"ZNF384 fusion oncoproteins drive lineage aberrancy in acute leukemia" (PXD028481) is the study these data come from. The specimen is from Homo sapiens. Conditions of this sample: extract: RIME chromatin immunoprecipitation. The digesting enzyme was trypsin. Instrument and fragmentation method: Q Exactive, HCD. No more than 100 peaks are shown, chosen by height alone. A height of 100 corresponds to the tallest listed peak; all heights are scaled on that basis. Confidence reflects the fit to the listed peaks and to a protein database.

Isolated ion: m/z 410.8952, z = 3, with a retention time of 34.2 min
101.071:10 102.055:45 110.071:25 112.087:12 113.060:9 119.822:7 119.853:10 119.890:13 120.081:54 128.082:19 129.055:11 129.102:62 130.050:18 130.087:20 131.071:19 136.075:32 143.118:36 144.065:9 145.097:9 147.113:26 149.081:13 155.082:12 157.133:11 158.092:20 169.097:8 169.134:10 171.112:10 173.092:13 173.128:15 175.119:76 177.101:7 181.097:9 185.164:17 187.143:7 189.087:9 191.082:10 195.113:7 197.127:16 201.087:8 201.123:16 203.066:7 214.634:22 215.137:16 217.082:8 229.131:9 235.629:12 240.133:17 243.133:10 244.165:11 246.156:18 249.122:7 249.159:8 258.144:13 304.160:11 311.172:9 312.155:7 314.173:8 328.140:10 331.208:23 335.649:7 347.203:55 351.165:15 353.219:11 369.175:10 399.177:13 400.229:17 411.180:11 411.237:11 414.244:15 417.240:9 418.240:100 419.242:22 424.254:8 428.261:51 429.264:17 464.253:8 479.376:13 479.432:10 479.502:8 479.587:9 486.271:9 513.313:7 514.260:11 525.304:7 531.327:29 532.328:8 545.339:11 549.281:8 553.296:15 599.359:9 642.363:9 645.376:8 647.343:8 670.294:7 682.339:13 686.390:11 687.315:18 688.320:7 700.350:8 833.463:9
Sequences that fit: {"EKLEAELATAR": 0.99}
Theoretical neutral mass: 1229.6616 Da
Matched intensity: 32%
Bonds covered: 6 of 10
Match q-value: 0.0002
Protein match: Angiomotin (AMOT, Q4VCS5)
Organism: Homo sapiens
Observed mass: 1229.664 Da
Interpreted peaks: y1 at 175.119, y2 at 246.156, y3 at 347.203, y4 at 418.240, y5 at 531.327, b2 at 258.144, b6 at 700.350, y1-NH3 at 158.092, y2-NH3 at 229.131, y4-H2O at 400.229, y5-H2O at 513.313, y6-H2O at 642.363, b2-H2O at 240.133, b3-H2O at 353.219, b5-H2O at 553.296, b6-H2O at 682.339, a1 at 102.055, internal LEA at 314.173, Imm-R-NH3 at 112.087, y4 M+1 at 419.242, y5 M+1 at 532.328